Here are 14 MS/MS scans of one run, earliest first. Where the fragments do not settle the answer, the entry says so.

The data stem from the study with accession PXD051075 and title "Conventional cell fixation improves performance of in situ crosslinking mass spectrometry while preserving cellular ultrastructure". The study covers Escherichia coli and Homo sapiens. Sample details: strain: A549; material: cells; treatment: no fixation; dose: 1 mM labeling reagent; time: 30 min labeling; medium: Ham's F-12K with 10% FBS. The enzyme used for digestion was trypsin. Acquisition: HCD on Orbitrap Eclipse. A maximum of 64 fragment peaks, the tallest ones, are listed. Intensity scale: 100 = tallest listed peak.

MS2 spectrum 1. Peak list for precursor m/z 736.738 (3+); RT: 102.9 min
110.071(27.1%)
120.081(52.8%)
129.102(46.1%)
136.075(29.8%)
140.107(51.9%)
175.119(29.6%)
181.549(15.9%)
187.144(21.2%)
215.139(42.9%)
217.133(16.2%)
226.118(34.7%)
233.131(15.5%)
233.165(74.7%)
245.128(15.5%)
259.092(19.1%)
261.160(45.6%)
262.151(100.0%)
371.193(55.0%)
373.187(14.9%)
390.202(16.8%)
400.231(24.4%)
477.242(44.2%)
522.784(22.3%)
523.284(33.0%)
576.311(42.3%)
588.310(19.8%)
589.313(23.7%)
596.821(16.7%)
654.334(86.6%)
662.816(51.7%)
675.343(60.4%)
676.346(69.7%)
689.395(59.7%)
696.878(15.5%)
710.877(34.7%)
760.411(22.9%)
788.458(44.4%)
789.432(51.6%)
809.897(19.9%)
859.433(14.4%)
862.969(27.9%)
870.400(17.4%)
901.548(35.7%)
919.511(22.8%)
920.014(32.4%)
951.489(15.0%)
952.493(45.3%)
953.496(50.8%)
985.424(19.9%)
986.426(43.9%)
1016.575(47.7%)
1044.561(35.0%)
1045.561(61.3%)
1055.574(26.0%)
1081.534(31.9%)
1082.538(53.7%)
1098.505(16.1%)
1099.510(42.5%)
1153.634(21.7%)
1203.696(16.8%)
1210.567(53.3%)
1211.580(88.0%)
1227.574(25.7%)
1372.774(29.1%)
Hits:
* DAK(+56.03)LDKSQIHDIVLVGGSTR	90%
Modifications: propionylation on K3; Cleavages seen: 10 of 19; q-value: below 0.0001
Peak identities: y1 = 175.12, y5 = 477.24, y6 = 576.31, y7 = 689.40, y8 = 788.46, y9 = 901.55, y10 = 1016.58, y11 = 1153.63, y16^2 = 862.97, y17^2 = 919.51, b3 = 371.19, b9 = 1055.57, b10^2 = 596.82, b11^2 = 654.33, b12^2 = 710.88, b13^2 = 760.41, b10-NH3^2 = 588.31, Imm-H = 110.07, y17^2 M+1 = 920.01

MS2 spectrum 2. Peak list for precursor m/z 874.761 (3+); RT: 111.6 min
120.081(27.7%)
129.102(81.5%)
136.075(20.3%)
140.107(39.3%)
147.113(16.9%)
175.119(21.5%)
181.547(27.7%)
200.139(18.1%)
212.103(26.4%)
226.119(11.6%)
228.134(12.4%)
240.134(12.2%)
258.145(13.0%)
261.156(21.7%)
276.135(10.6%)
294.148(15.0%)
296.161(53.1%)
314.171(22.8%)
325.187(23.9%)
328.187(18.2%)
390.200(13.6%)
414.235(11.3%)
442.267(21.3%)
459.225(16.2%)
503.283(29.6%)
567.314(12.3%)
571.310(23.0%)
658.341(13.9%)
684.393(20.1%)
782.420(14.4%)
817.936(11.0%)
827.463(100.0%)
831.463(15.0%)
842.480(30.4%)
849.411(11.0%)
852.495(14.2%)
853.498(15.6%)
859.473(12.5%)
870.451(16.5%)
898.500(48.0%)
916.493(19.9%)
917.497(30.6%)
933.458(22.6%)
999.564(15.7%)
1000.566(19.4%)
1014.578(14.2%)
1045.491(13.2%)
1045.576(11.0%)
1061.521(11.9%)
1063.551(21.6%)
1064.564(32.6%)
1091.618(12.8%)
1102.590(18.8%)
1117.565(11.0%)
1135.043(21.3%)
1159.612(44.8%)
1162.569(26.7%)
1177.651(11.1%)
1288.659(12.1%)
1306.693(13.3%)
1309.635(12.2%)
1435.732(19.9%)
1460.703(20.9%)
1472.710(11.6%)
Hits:
* EK(+56.03)YGKDATNVGDEGGFAPNILENK	85%
* EKYGK(+56.03)DATNVGDEGGFAPNILENK	5%
Modifications: propionylation on K2; Cleavages seen: 12 of 23; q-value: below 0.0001
Peak identities, assuming the first: y1 = 147.11, y2 = 261.16, y3 = 390.20, y4 = 503.28, y7 = 827.46, y7^2 = 414.24, y8 = 898.50, y9 = 1045.58, y10 = 1102.59, y11 = 1159.61, y12 = 1288.66, y14 = 1460.70, b2 = 314.17, b10 = 1162.57, y1-H2O = 129.10, y11-H2O^2 = 571.31, b2-H2O = 296.16, b3-H2O = 459.23, b9-H2O = 1045.49, internal GFA = 276.14, internal PNI = 325.19, internal PNILE = 567.31, Imm-F = 120.08, Imm-Y = 136.08

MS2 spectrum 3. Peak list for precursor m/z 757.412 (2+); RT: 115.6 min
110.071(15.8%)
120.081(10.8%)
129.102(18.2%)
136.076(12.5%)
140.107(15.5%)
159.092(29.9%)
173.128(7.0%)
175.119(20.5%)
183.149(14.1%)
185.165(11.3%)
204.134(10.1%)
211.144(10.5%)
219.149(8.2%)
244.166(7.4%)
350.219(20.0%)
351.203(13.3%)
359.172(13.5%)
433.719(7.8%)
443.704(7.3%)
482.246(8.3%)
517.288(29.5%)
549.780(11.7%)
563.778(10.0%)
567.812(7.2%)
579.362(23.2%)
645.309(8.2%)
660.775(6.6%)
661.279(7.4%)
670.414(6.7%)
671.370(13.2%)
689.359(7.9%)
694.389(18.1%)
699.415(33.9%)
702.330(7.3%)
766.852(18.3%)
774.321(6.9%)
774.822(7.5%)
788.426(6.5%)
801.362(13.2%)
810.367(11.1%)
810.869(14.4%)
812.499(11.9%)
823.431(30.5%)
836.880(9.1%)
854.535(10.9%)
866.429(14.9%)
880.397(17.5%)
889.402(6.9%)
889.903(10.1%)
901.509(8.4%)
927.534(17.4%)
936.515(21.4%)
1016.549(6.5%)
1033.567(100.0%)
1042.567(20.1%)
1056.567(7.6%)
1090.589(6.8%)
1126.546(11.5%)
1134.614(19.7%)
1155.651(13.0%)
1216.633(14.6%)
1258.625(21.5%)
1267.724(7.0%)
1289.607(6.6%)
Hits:
* TAWLDGK(+56.03)HVVFGK	70%
Peak identities: y2 = 204.13, y3 = 351.20, y8 = 927.53, y9 = 1042.57, y10 = 1155.65, y11^2 = 671.37, b3 = 359.17, y1-H2O = 129.10, Imm-H = 110.07, Imm-F = 120.08, Imm-W = 159.09

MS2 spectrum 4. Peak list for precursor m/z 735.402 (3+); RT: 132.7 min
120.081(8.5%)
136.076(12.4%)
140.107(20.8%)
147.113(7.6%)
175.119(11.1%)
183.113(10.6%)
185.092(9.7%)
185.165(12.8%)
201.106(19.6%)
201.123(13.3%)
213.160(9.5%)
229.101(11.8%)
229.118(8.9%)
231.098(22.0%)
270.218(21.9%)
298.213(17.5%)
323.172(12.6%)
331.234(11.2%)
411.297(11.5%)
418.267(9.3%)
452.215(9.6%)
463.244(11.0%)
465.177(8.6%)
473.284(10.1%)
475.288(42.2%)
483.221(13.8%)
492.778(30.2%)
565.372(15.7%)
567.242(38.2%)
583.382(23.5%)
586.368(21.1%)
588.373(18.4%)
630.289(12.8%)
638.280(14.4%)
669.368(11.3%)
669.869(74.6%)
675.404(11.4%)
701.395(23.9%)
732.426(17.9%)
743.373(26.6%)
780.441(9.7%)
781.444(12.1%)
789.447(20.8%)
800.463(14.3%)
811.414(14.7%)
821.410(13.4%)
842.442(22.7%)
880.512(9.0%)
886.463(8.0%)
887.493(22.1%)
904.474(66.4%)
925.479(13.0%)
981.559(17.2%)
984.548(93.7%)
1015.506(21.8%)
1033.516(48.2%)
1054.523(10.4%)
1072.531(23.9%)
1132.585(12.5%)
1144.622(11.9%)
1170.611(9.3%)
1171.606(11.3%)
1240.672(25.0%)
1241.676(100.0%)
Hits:
* K(+56.03)ILATPPQEDAPSVDIANIR	90%
Modifications: propionylation on K1; Cleavages seen: 11 of 19; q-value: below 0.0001
Peak identities: y1 = 175.12, y4 = 473.28, y5 = 586.37, y6 = 701.40, y7 = 800.46, y8 = 887.49, y9 = 984.55, y9^2 = 492.78, y11 = 1170.61, y15^2 = 811.41, b2 = 298.21, b3 = 411.30, b5 = 583.38, b5-H2O = 565.37, b10-NH3 = 1132.59, a2 = 270.22, internal PPQ = 323.17, internal PPQE = 452.22, internal PPQED = 567.24, internal PPQEDA = 638.28, y11 M+1 = 1171.61

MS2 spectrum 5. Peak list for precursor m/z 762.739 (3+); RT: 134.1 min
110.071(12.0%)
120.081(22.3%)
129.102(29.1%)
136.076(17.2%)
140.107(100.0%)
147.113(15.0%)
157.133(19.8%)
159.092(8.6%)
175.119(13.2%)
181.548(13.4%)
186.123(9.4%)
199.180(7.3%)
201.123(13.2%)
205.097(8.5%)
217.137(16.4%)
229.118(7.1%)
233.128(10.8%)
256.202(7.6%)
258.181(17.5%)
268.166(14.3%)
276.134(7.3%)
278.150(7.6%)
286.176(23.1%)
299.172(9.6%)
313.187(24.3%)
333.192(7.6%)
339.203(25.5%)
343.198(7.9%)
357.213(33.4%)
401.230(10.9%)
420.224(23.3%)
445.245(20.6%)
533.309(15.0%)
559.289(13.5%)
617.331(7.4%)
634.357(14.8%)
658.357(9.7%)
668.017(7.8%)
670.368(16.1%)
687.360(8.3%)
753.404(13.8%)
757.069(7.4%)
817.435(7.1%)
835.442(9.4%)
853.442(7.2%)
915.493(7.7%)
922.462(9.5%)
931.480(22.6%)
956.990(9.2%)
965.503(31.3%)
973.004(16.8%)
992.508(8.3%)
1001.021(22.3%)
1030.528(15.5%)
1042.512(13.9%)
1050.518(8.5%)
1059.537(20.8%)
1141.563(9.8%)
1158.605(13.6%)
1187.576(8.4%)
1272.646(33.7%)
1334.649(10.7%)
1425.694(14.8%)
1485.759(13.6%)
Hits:
* K(+56.03)TAPYK(+56.03)NVNVQNFHISWK	80%
* (+56.03)-KTAPYK(+56.03)NVNVQNFHISWK	5%
Peak identities, assuming the first: y1 = 147.11, y2 = 333.19, y3 = 420.22, y4 = 533.31, y5 = 670.37, y6 = 817.44, y7 = 931.48, y8 = 1059.54, y9 = 1158.61, y10 = 1272.65, y12 = 1485.76, y13^2 = 835.44, y15^2 = 965.50, y16^2 = 1001.02, b2 = 286.18, b3 = 357.21, b5 = 617.33, b6^2 = 401.23, b7 = 915.49, y1-H2O = 129.10, y8-NH3 = 1042.51, y15-NH3^2 = 956.99, y16-NH3^2 = 992.51, b2-H2O = 268.17, b3-H2O = 339.20, a1 = 157.13, a2 = 258.18, p-NH3^3 = 757.07, internal IS = 201.12, internal K(+56.03)N = 299.17, internal VNV = 313.19, internal PYK(+56.03) = 445.25, internal PYK(+56.03)N = 559.29, internal PYK(+56.03)NV = 658.36, Imm-H = 110.07, Imm-F = 120.08, Imm-Y = 136.08, Imm-W = 159.09

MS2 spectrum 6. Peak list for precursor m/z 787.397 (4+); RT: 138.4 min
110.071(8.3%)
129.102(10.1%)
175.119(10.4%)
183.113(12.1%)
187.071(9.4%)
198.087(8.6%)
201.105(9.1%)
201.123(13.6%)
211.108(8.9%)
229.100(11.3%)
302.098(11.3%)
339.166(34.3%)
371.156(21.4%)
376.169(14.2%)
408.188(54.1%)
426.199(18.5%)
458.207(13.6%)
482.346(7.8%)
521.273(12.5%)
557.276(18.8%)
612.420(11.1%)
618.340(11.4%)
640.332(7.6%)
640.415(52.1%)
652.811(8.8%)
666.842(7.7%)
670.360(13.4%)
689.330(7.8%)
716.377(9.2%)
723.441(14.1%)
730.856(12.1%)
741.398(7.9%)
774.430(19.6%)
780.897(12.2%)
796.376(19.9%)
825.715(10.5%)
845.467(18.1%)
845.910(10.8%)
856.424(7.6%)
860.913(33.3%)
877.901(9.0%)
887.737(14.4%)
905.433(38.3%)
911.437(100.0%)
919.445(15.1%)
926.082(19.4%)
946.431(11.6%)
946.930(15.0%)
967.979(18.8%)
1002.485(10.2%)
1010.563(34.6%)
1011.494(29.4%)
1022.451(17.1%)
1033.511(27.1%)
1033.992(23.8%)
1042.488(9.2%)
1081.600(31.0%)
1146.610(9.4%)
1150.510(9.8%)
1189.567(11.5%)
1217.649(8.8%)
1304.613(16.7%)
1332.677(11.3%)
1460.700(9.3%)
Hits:
* RVIISAPSADAPMFVMGVNHEK(+57.02)YDNSLK	25%
* RVIISAPSADAPMFVMGVNHEKYD(+57.02)NSLK	5%
* RVIISAPSADAPMFVMGVNH(+57.02)EKYDNSLK	5%
Peak identities, assuming the first: y10 = 1304.61, y10^2 = 652.81, y12 = 1460.70, y12^2 = 730.86, y13^2 = 796.38, y14^2 = 845.91, y15^2 = 919.45, y17^2 = 1033.51, y17^3 = 689.33, b4 = 482.35, b6 = 640.42, b10 = 1010.56, b11 = 1081.60, y1-H2O = 129.10, a6 = 612.42, internal PSAD = 371.16, internal PMF = 376.17, Imm-H = 110.07

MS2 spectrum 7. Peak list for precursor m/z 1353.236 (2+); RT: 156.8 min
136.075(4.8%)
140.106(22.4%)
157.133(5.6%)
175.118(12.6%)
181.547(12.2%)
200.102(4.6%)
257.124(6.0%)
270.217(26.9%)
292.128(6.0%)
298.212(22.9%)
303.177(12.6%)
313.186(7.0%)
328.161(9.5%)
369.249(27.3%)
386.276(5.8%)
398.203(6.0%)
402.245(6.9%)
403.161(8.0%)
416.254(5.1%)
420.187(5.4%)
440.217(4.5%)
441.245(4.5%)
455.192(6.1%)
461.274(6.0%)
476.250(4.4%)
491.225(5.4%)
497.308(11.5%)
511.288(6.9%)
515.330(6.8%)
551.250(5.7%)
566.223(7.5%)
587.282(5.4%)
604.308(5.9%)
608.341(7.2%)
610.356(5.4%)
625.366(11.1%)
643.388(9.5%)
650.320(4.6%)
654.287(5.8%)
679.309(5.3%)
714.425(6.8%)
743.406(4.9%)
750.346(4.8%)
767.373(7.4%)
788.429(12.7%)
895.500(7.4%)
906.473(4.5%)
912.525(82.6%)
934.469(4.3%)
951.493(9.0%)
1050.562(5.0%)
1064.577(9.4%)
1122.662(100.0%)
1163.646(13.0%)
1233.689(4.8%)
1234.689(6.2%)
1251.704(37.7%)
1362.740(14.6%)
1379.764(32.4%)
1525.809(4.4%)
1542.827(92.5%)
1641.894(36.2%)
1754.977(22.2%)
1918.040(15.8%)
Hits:
* K(+56.03)LAQQYYLVYQEPIPTAQLVQR	85%
Modifications: propionylation on K1; Cleavages seen: 18 of 21; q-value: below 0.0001
Peak identities: y1 = 175.12, y2 = 303.18, y3 = 402.25, y4 = 515.33, y5 = 643.39, y6 = 714.43, y8 = 912.53, y10 = 1122.66, y11 = 1251.70, y12 = 1379.76, y13 = 1542.83, y14 = 1641.89, y15 = 1754.98, y16 = 1918.04, b2 = 298.21, b3 = 369.25, b4 = 497.31, b5 = 625.37, b6 = 788.43, b7 = 951.49, b8 = 1064.58, b9 = 1163.65, y8-NH3 = 895.50, y11-H2O = 1233.69, y12-NH3 = 1362.74, y13-NH3 = 1525.81, b5-NH3 = 608.34, b7-NH3 = 934.47, a1 = 157.13, a2 = 270.22, internal AQ = 200.10, internal QQ = 257.12, internal QY = 292.13, internal LAQ = 313.19, internal AQQ = 328.16, internal PTAQ = 398.20, internal QQY = 420.19, internal YYL = 440.22, internal LAQQ = 441.25, internal QYY = 455.19, internal AQQY = 491.23, internal PTAQL = 511.29, internal PTAQLV = 610.36, Imm-Y = 136.08, y11-H2O M+1 = 1234.69

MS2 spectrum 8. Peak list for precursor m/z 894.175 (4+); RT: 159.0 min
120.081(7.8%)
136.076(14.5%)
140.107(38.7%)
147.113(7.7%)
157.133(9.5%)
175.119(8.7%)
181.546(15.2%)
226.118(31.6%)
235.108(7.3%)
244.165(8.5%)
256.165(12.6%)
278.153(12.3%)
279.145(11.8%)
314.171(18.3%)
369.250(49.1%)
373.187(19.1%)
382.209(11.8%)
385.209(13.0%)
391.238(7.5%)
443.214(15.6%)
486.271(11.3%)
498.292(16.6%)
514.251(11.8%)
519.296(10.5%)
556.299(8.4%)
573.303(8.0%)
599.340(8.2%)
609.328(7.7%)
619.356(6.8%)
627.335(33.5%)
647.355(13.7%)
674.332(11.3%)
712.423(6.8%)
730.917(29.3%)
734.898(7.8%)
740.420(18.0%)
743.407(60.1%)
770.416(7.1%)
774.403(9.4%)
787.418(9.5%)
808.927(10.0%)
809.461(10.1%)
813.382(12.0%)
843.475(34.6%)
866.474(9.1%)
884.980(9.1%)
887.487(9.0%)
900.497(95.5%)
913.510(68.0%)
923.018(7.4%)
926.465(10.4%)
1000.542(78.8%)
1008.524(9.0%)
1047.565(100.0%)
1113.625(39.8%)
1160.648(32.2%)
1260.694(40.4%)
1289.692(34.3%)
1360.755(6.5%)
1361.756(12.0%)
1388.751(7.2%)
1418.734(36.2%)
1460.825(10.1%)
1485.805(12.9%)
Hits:
* AAAPAPEEEMDEC(+57.02)EQALAAEPK(+56.03)AK(+56.03)DPFAHLPK	35%
Peak identities: y1 = 147.11, y2 = 244.17, y7 = 809.46, y12 = 1460.83, y12^2 = 730.92, y15^2 = 866.47, y16^2 = 923.02, b5 = 382.21, Imm-F = 120.08

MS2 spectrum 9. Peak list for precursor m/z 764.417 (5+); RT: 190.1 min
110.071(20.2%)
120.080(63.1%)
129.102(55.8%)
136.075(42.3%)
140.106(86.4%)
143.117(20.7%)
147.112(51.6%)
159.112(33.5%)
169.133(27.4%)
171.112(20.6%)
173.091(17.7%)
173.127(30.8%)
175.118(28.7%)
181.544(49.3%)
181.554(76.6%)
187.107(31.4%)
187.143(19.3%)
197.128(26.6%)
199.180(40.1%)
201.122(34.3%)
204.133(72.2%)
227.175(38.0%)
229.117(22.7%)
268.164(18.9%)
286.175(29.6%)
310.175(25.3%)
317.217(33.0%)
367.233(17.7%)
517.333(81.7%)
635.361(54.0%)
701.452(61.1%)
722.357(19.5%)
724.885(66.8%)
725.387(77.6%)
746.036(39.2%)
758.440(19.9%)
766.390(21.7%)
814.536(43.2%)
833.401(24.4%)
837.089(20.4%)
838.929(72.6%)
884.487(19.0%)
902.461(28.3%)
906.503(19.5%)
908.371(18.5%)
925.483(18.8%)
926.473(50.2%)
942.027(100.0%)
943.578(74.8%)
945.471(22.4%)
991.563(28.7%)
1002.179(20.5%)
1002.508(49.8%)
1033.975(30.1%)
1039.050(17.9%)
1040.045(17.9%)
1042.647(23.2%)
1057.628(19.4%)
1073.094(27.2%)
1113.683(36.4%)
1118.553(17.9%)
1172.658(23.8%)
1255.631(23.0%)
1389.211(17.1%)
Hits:
* SVVLMSHLGRPDGVPMPDKYSLEPVAVELK(+56.03)SLLGK	40%
Peak identities: y1 = 147.11, y2 = 204.13, y3 = 317.22, y3^2 = 159.11, y5 = 517.33, y6 = 701.45, y7 = 814.54, y8 = 943.58, y9 = 1042.65, y10 = 1113.68, b2 = 187.11, b3 = 286.18, b14^2 = 724.89, b16^2 = 838.93, b23^3 = 837.09, b25^3 = 902.46, b28^3 = 1002.18, y1-H2O = 129.10, b3-H2O = 268.16, internal PVAV = 367.23, Imm-H = 110.07, Imm-Y = 136.08, b14^2 M+1 = 725.39, b28^3 M+1 = 1002.51

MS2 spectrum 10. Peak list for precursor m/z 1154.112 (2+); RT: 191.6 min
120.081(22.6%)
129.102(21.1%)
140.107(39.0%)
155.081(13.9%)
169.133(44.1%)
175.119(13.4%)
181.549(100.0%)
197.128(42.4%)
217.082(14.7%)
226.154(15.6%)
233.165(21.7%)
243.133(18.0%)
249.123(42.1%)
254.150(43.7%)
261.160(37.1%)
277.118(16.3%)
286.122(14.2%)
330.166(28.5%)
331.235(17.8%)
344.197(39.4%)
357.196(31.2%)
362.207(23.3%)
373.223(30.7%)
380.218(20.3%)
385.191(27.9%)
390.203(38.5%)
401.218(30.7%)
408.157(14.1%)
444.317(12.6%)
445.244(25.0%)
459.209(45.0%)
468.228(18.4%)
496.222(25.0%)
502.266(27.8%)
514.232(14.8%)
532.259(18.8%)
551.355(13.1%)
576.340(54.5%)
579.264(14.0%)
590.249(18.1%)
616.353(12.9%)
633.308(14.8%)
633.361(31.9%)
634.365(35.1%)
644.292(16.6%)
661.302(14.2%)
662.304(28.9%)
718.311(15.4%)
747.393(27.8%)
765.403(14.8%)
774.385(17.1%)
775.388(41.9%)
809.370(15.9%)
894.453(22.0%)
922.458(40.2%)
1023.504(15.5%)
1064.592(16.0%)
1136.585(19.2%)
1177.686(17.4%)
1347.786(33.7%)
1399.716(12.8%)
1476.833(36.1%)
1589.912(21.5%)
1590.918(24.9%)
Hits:
* TDLEMQIEGLKEELAYLK(+56.03)K	25%
* TDLEMQIEGLKEELAYLKK(+56.03)	5%
Peak identities, assuming the first: y2 = 331.24, y3 = 444.32, y9 = 1177.69, y11 = 1347.79, y12 = 1476.83, y13 = 1589.91, b2 = 217.08, b3 = 330.17, b4 = 459.21, b5 = 590.25, b6 = 718.31, y1-H2O = 129.10, y13 M+1 = 1590.92

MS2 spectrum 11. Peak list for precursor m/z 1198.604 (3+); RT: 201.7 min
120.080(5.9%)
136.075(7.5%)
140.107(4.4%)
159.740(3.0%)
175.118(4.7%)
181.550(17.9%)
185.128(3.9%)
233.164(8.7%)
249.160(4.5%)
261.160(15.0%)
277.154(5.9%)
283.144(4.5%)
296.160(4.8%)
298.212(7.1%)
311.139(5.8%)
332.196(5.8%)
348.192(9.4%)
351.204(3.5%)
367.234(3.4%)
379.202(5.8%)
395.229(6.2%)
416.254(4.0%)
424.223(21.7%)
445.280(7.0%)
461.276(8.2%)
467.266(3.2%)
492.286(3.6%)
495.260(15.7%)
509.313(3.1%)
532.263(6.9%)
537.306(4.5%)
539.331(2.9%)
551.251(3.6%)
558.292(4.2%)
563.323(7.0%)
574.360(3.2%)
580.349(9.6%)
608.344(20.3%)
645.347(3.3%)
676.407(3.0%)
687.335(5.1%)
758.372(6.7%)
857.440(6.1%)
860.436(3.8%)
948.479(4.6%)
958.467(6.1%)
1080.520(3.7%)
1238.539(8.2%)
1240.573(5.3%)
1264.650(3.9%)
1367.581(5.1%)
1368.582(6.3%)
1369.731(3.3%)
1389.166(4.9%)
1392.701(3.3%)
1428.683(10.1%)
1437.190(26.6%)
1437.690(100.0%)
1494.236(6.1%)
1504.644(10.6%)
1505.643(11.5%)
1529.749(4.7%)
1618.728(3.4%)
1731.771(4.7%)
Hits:
* LFYLALPPTVYEAVTK(+56.03)NIHESC(+57.02)MSQIGWNR	30%
Peak identities: y1 = 175.12, y4 = 532.26, y5 = 645.35, y7 = 860.44, y10 = 1238.54, y11 = 1367.58, y12 = 1504.64, y14 = 1731.77, y24^2 = 1437.19, b2 = 261.16, b3 = 424.22, b4 = 537.31, b5 = 608.34, y24-NH3^2 = 1428.68, a2 = 233.16, a4 = 509.31, a5 = 580.35, internal PPT = 296.16, internal LAL = 298.21, internal YLA = 348.19, internal PPTV = 395.23, internal YLAL = 461.28, internal FYLA = 495.26, internal PPTVY = 558.29, internal PPTVYE = 687.34, Imm-F = 120.08, Imm-Y = 136.08, y11 M+1 = 1368.58, y12 M+1 = 1505.64

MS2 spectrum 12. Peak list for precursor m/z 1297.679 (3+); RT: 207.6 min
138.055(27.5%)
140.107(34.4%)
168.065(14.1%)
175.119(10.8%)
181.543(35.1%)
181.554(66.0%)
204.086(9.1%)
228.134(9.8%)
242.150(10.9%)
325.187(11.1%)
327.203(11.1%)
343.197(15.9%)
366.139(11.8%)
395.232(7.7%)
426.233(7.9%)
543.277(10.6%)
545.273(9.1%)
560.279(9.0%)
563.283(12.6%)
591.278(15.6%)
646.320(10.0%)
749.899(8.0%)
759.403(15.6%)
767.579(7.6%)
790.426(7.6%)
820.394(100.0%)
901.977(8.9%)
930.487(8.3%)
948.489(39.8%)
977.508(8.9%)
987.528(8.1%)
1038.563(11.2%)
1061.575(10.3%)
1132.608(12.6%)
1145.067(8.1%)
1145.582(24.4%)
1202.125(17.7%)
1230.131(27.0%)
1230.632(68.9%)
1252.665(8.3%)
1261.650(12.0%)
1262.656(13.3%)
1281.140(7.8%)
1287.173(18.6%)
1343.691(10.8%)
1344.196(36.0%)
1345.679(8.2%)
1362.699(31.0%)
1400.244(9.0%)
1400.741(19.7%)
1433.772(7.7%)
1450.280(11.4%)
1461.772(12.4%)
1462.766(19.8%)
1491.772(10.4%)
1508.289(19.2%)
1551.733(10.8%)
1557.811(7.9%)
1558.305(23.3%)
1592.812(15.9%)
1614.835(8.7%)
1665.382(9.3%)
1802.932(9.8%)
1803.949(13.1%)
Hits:
* GYTGK(+56.03)TITDVINIGIGGSDLGPLMVTEALKPYSSGGPR	90%
Modifications: propionylation on K5; Cleavages seen: 18 of 37; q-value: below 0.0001
Peak identities: y1 = 175.12, y6 = 560.28, y8 = 820.39, y9 = 948.49, y10 = 1061.58, y11 = 1132.61, y12 = 1261.65, y13 = 1362.70, y14 = 1461.77, y15 = 1592.81, y17 = 1802.93, y17^2 = 901.98, y18^2 = 930.49, y25^2 = 1230.13, y27^2 = 1343.69, y28^2 = 1400.24, y31^2 = 1557.81, b5 = 563.28, b18 = 1803.95, y13-NH3 = 1345.68, b5-H2O = 545.27, b6-H2O = 646.32, b7-H2O = 759.40, internal GIG = 228.13, internal TGK(+56.03)-H2O = 325.19, internal VIN = 327.20, internal TGK(+56.03) = 343.20, y25^2 M+1 = 1230.63, y12 M+1 = 1262.66, y28^2 M+1 = 1400.74, y14 M+1 = 1462.77, y31^2 M+1 = 1558.31

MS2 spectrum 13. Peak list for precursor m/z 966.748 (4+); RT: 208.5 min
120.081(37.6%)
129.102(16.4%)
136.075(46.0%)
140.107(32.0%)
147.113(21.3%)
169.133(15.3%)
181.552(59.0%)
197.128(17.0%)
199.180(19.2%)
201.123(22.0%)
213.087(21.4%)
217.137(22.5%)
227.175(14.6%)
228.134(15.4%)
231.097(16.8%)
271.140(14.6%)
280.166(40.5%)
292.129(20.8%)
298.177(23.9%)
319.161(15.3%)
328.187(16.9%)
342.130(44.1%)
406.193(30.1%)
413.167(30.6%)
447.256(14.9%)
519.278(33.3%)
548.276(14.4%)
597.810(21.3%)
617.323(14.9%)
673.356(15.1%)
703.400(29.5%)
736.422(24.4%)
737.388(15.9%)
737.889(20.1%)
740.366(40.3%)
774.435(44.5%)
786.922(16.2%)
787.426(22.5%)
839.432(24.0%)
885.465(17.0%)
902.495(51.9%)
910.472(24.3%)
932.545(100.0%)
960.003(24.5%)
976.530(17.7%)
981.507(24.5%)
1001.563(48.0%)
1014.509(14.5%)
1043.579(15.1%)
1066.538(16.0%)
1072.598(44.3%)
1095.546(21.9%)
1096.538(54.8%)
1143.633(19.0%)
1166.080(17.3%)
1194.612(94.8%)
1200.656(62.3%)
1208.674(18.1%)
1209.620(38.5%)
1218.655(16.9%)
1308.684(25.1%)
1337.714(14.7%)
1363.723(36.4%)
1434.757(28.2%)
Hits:
* LLQDFFNGK(+57.02)ELNKSINPDEAVAYGAAVQAAILSGDK	35%
* LLQDFFNGKELNK(+57.02)SINPDEAVAYGAAVQAAILSGDK	25%
Peak identities, assuming the first: y1 = 147.11, y3 = 319.16, y4 = 406.19, y5 = 519.28, y7 = 703.40, y8 = 774.44, y9 = 902.50, y10 = 1001.56, y11 = 1072.60, y12 = 1143.63, y13 = 1200.66, y14 = 1363.72, y15 = 1434.76, y24^2 = 1194.61, b2 = 227.18, b5 = 617.32, b16^2 = 960.00, b20^2 = 1166.08, y1-H2O = 129.10, y9-NH3 = 885.47, a2 = 199.18, internal SI = 201.12, internal PD = 213.09, internal LN = 228.13, internal QAA = 271.14, internal AYG = 292.13, internal PDE = 342.13, internal PDEA = 413.17, Imm-F = 120.08, Imm-Y = 136.08

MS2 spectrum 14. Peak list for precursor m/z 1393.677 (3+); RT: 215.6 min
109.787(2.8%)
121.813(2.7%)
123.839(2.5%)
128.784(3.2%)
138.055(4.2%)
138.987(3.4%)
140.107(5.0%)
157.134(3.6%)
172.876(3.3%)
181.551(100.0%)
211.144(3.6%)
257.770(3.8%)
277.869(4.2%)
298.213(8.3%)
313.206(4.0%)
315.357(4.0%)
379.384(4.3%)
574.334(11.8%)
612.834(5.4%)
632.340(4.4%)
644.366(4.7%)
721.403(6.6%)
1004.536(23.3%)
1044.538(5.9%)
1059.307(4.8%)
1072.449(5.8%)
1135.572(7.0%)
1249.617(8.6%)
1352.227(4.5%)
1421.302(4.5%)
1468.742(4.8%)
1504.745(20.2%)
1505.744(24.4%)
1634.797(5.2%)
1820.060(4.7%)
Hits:
* K(+56.03)IGYNPDTVAFVPISGWNGDNMLEPSANMPWFK(+56.03)GWK	30%
* (+56.03)-KIGYNPDTVAFVPISGWNGDNMLEPSANMPWFK(+56.03)GWK	10%
Peak identities, assuming the first: y4 = 574.33, y5 = 721.40, y7 = 1004.54, y8 = 1135.57, y9 = 1249.62, y12 = 1504.75, b2 = 298.21, b5 = 632.34, b9 = 1044.54, a1 = 157.13, y12 M+1 = 1505.74